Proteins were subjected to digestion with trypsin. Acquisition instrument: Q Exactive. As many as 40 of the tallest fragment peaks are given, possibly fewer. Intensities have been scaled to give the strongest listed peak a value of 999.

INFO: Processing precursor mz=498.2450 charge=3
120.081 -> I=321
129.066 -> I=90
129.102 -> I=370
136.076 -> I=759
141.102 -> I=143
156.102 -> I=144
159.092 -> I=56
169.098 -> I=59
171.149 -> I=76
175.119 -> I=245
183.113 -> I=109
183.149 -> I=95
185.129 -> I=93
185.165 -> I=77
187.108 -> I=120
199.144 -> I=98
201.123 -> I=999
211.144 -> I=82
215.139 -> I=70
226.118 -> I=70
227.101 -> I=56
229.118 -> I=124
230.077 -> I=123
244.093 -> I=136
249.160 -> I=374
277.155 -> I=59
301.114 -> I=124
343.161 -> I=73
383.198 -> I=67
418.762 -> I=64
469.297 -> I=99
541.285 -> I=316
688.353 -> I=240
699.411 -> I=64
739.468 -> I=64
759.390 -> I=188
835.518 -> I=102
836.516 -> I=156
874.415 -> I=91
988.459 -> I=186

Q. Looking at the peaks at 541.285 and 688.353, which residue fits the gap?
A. The residue matching the gap of 147.068 is phenylalanine (F), residue mass 147.068.

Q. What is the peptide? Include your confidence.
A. DIYINDAFGTAHR 0.99

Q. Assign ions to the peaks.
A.
- 175.12: y1
- 541.29: y5
- 688.35: y6
- 759.39: y7
- 874.42: y8
- 988.46: y9
- 229.12: b2
- 201.12: a2
- 230.08: int. ND
- 249.16: int. IY-CO
- 277.16: int. IY
- 301.11: int. NDA
- 343.16: int. IND
- 120.08: immonium F
- 136.08: immonium Y

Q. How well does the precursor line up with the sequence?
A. Calculated m/z 498.2442 implies an error of +1.7 ppm.

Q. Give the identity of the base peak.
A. Assignment for m/z 201.123: a2, i.e. the first 2 residues (DI), charge 1+, minus CO.

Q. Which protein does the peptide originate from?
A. Phosphoglycerate kinase (AA0117_g309, A0A177DQW9, Alternaria alternata), residues 159 to 171; number of other genes with the same peptide: 1.